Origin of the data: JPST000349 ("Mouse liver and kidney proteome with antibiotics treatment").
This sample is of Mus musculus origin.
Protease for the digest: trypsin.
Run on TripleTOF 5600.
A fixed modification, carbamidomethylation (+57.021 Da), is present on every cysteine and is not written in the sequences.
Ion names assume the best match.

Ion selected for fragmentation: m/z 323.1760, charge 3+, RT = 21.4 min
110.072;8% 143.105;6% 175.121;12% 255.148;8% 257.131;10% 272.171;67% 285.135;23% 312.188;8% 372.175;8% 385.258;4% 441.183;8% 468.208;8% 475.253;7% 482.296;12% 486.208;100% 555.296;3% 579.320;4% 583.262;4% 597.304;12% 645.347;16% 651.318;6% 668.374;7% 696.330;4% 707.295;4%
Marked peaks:
175.121 y1 +R
272.171 y2 +P
385.258 y3 +I
285.135 b2 +HF
486.208 b4 +SN
583.262 b5 +P
255.148 y2-17
579.320 y5-17
468.208 b4-18
110.072 immonium H
Leading candidate: HFSNPIPR [0.99]
Chemical formula: C44H66N14O11; Precursor mass error: +2.7 ppm; Share of listed intensity explained: 68%; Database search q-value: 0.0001; Protein: Peroxisomal 2,4-dienoyl-CoA reductase [(3E)-enoyl-CoA-producing] (Decr2, Q9WV68); Protein's organism: Mus musculus; Precursor neutral mass: 966.506 Da; Order taken from the database: H1-F2, S3-N4